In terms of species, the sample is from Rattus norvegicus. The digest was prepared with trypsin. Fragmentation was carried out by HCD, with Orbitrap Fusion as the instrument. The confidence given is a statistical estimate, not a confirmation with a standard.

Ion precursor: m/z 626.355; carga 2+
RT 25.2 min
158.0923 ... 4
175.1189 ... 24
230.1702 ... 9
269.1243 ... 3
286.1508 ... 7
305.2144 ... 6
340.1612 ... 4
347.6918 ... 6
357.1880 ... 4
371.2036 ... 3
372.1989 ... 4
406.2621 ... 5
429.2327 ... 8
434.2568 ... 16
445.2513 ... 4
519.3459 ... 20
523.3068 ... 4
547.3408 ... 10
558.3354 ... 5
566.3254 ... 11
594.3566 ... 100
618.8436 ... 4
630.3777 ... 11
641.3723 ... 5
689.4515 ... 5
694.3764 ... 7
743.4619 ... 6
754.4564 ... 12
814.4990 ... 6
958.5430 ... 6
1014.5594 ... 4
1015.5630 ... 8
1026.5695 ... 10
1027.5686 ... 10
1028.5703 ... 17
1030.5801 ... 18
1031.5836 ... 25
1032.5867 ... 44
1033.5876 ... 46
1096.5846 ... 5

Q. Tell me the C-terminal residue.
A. Arginine (R)

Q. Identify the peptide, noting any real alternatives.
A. (tmtpro)-EIM(ox)IAAQR (prob. 99%)

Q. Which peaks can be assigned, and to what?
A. y1-NH3 (158.0923) | y1 (175.1189) | y2-NH3 (286.1508) | whole tag (305.2144) | y3-NH3 (357.1880) | a1 (406.2621) | b1 (434.2568) | y4 (445.2513) | a2 (519.3459) | b2 (547.3408) | y5 (558.3354) | precursor-CH4SO 2+ (594.3566) | b3-CH4SO (630.3777) | y6-CH4SO (641.3723) | b3 (694.3764) | b4-CH4SO (743.4619) | y7-CH4SO (754.4564) | b5-CH4SO (814.4990)

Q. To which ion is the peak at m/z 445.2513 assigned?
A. At m/z 445.2513 the ion is y4, which denotes the last 4 residues (AAQR), charge 1+.

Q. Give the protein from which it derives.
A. Cytochrome c oxidase subunit 5B, mitochondrial (Cox5b, P12075), residues 50 to 57.

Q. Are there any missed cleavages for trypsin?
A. The peptide contains none.